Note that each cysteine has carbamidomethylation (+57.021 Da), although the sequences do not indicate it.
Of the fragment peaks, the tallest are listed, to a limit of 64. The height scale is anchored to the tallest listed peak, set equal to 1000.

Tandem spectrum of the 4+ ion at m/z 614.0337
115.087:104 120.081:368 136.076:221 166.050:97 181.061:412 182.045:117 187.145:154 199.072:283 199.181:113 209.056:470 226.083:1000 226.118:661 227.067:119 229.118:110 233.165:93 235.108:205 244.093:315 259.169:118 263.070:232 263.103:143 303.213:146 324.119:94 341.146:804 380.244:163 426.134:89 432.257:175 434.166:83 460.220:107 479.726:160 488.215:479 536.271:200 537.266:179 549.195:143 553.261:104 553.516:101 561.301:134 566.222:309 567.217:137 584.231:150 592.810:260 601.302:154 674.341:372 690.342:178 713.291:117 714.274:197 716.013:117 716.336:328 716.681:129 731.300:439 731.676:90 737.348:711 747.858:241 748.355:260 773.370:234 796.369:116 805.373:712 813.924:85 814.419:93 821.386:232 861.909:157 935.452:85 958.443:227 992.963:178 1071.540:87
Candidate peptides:
* ENPQDFIDM[Oxidation]YLLHMEEERK [99%]
Modifications: oxidation on M9; Formula: C106H161N27O36S2; Monoisotopic mass: 2452.1039 Da; Matched intensity: 75%; Cleavages seen: 16 of 18; From protein: Cytochrome P450 2U1 (CYP2U1, Q7Z449); Protein's organism: Homo sapiens
Peak assignments:
y2	303.213
y3	432.257
y4	561.301
y5	690.342
y6	821.386
y7	958.443
y7²⁺	479.726
y8²⁺	536.271
y9²⁺	592.810
y10²⁺	674.341
y11²⁺	747.858
y12²⁺	805.373
y13²⁺	861.909
y14²⁺	935.452
y15²⁺	992.963
y17³⁺	737.348
y17⁴⁺	553.261
b2	244.093
b3	341.146
b5	584.231
b6	731.300
y12-CH4SO²⁺	773.370
y12-H2O²⁺	796.369
b2-H2O	226.083
b2-NH3	227.067
b3-NH3	324.119
b5-H2O	566.222
b6-H2O	713.291
b6-NH3	714.274
internal PQ	226.118
internal ID	229.118
internal DF-CO	235.108
internal DM[Oxidation]	263.070
internal DF	263.103
internal DM[Oxidation]Y	426.134
internal PQDF	488.215
internal PQDFI	601.302
immonium F	120.081
immonium Y	136.076
y17⁴⁺+i	553.516
y11²⁺+i	748.355

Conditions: Material from Homo sapiens was analysed. The protein sample was treated with trypsin for digestion. Dissociation method: HCD.